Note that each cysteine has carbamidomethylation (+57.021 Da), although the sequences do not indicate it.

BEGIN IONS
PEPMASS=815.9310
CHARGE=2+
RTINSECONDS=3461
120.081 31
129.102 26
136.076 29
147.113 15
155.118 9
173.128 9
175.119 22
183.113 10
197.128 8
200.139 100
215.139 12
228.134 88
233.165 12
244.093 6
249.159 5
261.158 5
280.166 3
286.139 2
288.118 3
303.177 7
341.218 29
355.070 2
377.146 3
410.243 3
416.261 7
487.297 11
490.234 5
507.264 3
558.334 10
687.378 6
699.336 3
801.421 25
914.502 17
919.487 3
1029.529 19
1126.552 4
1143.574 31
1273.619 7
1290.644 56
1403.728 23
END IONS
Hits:
1) NIIFNDINEAALQR | 0.99
Modified residues: none | Formula: C71H115N21O23 | Calculated mass: 1629.8475 Da | Explained intensity: 78% | Bonds covered: 12 of 13 | Observed mass: 1629.847 Da | Order taken from the database: N1-I2
Assigned peaks: a2 (200.14); b2 (228.13); y11 (1290.64); y10 (1143.57); immonium F (120.08); b3 (341.22); y7 (801.42); y12 (1403.73); y1 (175.12); y9 (1029.53); y8 (914.50); int. IF-CO (233.17); y4 (487.30); y5 (558.33); y3 (416.26); y11-NH3 (1273.62); y2 (303.18); int. NE (244.09); y6 (687.38); int. IF (261.16); b10-H2O (1126.55); int. FND (377.15)

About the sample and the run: The digest was prepared with trypsin. Recorded on Q Exactive HF.